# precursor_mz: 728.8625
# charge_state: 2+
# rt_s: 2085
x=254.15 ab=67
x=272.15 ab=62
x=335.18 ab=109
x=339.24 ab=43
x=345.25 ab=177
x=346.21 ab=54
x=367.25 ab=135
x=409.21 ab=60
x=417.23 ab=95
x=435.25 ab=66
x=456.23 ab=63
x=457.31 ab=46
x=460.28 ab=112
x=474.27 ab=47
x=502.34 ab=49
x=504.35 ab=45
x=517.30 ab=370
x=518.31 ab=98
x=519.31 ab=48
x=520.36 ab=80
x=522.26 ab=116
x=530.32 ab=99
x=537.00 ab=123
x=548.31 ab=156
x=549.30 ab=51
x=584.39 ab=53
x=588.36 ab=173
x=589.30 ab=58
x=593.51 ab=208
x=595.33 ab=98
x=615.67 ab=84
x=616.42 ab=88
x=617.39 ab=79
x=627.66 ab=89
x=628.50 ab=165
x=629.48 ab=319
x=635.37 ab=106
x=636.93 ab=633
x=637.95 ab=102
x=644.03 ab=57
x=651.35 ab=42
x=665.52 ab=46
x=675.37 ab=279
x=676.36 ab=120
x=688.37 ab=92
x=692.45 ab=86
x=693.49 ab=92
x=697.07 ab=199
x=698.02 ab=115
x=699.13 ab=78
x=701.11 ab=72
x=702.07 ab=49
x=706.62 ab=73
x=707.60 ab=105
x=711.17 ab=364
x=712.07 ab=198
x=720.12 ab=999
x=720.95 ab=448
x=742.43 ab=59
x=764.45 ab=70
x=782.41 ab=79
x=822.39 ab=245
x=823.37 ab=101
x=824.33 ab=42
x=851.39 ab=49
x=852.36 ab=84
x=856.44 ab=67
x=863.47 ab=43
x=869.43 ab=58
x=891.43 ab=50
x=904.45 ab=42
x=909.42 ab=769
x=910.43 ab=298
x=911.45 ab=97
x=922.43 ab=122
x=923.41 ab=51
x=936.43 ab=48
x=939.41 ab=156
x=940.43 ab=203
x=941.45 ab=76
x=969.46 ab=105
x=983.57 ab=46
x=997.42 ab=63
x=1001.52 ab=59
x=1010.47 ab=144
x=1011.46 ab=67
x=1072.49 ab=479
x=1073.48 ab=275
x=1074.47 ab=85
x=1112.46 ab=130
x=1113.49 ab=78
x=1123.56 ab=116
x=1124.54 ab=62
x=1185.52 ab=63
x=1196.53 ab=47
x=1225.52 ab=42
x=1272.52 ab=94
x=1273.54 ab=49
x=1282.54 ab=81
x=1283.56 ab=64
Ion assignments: y3 = 345.25, y4 = 460.28, y5 = 517.30, y6 = 588.36, y7 = 675.37, y8 = 822.39, y9 = 909.42, y10 = 1072.49, y10++ = 537.00, y11 = 1185.52, y11++ = 593.51, y12 = 1272.52, y12++ = 636.93, y13++ = 693.49, b3 = 272.15, b5 = 548.31, b6 = 635.37, b7 = 782.41, b8 = 869.43, b9 = 940.43, b10 = 997.42, b11 = 1112.46, b13 = 1282.54, y9-H2O = 891.43, b3-H2O = 254.15, b4-H2O = 367.25, b5-H2O = 530.32, b7-H2O = 764.45, b8-H2O = 851.39, b9-H2O = 922.43, a5 = 520.36, a10 = 969.46, precursor-H2O++ = 720.12, y5 13C = 518.31, b5 13C = 549.30, y6 13C = 589.30, y7 13C = 676.36, y8 13C = 823.37, y9 13C = 910.43, b9-H2O 13C = 923.41, b9 13C = 941.45, y10 13C = 1073.48, b11 13C = 1113.49, y12 13C = 1273.54, b13 13C = 1283.56
Likeliest peptide: ALSLYSM(ox)SAGDGLR - 99%
Theoretical neutral mass: 1455.7028 Da
Precursor error: +5.3 ppm
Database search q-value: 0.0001
Precursor neutral mass: 1455.710 Da

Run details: The sample: run type: standard; material: synthetic tryptic peptide pool. Peptides were fragmented with CID and the spectra were recorded on Orbitrap Fusion ETD. Fragment tolerance: 0.5 m/z. Source: synthetic peptides.